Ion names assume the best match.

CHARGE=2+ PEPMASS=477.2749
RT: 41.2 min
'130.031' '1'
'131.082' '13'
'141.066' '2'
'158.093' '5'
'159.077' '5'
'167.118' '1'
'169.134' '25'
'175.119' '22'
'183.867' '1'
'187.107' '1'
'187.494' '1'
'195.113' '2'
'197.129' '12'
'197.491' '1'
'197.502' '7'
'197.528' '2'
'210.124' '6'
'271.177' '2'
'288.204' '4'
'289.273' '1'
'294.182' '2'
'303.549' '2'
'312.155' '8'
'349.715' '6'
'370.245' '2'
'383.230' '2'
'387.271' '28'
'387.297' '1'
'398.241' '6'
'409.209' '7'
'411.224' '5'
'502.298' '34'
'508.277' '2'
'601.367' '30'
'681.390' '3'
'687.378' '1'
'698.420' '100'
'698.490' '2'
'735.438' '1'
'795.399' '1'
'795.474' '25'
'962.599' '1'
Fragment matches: 175.119 [y1 +R]; 288.204 [y2 +L]; 387.271 [y3 +V]; 502.298 [y4 +D]; 601.367 [y5 +V]; 698.420 [y6 +P]; 349.715 [y6²⁺]; 795.474 [y7 +P]; 398.241 [y7²⁺]; 159.077 [b2 +GT]; 158.093 [y1-NH3]; 271.177 [y2-NH3]; 370.245 [y3-NH3]; 681.390 [y6-NH3]; 141.066 [b2-H2O]; 131.082 [a2]; 167.118 [internal PP-CO]; 169.134 [internal PV-CO]; 195.113 [internal PP]; 197.129 [internal PV]; 294.182 [internal PPV]; 312.155 [internal PVD]; 409.209 [internal PPVD]; 411.224 [internal PVDV]; 508.277 [internal PPVDV]
Leading candidate: GTPPVDVLR 0.99
Mods: none | Monoisotopic mass: 952.5342 Da | Precursor error: +1.1 ppm | Intensity explained: 91% | From protein: Collagen alpha-2(XI) chain (COL11A2, A0A9L0SVZ6) | Location: 28-36 | Organism: Equus caballus | Cleavage: one end was not made by the enzyme

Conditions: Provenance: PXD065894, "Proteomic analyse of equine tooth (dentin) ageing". The sample material stems from Equus caballus. Experimental condition: material: dentin. The sample was digested using trypsin. The data come from Q Exactive HF.